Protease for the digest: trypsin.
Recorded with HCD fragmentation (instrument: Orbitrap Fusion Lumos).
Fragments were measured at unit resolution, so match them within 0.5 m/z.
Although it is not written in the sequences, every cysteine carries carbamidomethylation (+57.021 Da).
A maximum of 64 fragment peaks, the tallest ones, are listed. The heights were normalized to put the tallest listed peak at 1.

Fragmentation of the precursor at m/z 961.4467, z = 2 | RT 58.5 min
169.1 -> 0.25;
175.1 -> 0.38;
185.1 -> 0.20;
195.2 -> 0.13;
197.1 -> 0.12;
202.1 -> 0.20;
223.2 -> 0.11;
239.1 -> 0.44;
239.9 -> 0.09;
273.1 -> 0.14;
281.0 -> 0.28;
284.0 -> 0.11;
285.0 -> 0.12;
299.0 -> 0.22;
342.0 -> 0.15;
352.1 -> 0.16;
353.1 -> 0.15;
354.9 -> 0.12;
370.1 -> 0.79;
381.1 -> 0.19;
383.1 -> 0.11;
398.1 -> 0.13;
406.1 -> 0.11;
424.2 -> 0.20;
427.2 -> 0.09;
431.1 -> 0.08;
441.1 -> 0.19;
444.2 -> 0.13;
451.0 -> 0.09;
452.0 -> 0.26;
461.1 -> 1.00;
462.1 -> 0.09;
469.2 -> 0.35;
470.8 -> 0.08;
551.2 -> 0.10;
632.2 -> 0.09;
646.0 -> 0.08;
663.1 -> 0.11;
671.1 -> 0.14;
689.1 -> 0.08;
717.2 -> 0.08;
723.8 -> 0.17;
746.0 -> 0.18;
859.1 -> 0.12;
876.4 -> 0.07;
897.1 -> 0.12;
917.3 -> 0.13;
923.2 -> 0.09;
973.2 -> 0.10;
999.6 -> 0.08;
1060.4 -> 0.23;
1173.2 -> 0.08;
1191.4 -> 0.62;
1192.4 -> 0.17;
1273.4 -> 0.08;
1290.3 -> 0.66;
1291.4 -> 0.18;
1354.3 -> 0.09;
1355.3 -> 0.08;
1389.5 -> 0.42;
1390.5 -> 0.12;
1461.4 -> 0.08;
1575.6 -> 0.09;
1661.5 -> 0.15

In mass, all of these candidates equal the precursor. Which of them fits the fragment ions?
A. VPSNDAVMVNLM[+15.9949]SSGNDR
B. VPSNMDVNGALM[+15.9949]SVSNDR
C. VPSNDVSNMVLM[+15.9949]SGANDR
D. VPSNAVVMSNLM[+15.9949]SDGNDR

D (VPSNAVVMSNLM[+15.9949]SDGNDR). Series b and y, matched ions: 6 for A, 4 for B, 5 for C and 11 for D.

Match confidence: 0.95
Also possible: VPSNAVVM[+15.9949]SNLMSDGNDR (0.05)
Peak labels for the leading candidate:
m/z 169.1: a2
m/z 175.1: y1
m/z 197.1: b2
m/z 273.1: y2-NH3
m/z 284.0: b3
m/z 370.1: a4
m/z 381.1: b4-NH3
m/z 398.1: b4
m/z 441.1: a5
m/z 444.2: y4-NH3
m/z 452.0: b5-NH3
m/z 461.1: y4
m/z 462.1: y4 iso1
m/z 469.2: b5
m/z 551.2: b6-NH3
m/z 663.1: y6
m/z 923.2: y8
m/z 999.6: b10
m/z 1354.3: y12
m/z 1355.3: y12 iso1
m/z 1461.4: b14